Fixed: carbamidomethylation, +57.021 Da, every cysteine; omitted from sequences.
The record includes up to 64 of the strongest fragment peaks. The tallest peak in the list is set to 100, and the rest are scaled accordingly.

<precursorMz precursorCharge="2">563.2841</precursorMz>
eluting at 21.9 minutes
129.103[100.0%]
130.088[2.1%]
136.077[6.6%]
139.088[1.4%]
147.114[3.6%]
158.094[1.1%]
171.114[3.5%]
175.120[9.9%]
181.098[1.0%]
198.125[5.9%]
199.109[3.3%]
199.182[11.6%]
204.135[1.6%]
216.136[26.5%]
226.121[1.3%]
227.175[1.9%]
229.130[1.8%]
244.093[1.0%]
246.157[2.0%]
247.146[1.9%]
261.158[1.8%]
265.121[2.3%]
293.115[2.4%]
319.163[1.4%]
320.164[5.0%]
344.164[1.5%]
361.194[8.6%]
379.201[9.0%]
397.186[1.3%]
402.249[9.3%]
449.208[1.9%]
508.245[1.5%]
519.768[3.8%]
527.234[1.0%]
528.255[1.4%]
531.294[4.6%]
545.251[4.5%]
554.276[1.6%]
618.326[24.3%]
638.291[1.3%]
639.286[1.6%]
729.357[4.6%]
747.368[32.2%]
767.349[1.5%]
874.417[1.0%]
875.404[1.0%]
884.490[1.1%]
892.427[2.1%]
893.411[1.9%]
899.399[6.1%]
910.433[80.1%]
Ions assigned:
136.077: Imm-Y
158.094: y(1)-NH3
171.114: VA internal
175.120: y(1)
198.125: b(2)-H2O
199.109: b(2)-NH3
216.136: b(2)
229.130: y(2)-NH3
246.157: y(2)
265.121: YE-CO internal
293.115: YE internal
361.194: b(3)-H2O
379.201: b(3)
402.249: y(4)
508.245: b(4)
519.768: y(9)++
531.294: y(5)
554.276: prec-H2O++
618.326: y(6)
729.357: y(7)-H2O
747.368: y(7)
892.427: y(8)-H2O
893.411: y(8)-NH3
910.433: y(8)
Likeliest peptide: SKYESEGVAR
Probability: 99%
Other contenders: nothing close
Modified residues: none; Chemical formula: C47H76N14O18; Calculated monoisotopic mass: 1124.5462 Da; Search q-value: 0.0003; Neutral mass: 1124.554 Da

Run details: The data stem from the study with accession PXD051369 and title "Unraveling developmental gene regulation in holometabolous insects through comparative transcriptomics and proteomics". Species: Bombyx mori. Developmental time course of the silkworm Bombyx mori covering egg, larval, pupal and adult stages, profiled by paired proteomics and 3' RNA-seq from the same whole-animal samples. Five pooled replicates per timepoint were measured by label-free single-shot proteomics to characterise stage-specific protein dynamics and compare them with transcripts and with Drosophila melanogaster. Conditions of this sample: material: whole animal; time: egg, freshly laid (white); stage: egg. Proteolysis: trypsin. How were the spectra acquired? On Orbitrap Exploris 480, using HCD.